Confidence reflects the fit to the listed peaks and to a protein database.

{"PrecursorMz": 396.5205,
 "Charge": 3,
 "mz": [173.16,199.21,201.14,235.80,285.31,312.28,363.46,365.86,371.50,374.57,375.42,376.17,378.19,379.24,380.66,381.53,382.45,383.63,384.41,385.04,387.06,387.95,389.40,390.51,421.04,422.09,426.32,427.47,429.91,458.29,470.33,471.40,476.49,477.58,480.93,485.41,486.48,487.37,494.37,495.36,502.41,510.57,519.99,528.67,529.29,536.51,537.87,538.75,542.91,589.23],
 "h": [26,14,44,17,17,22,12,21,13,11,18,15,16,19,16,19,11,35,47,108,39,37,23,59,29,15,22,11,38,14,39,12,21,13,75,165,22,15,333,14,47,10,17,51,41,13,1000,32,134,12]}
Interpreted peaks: 470.33 y4 | 365.86 y6^2+ | 494.37 y8^2+ | 537.87 y9^2+ | 201.14 b2 | 485.41 y8-H2O^2+ | 173.16 a2 | 471.40 y4 isotope
Possible identities:
  ISEQMESAHR (confident, 99%)
Modified residues: none | Monoisotopic mass: 1186.5401 Da | Bonds covered: 4 of 9 | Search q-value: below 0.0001

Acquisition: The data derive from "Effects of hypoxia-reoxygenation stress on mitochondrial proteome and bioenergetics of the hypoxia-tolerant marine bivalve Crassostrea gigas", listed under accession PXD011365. Origin (species): Magallana gigas. The sample: material: gill mitochondria; extract: phosphoprotein-enriched mitochondrial proteins. Protease for the digest: trypsin. Fragment m/z values are accurate only to about 0.5.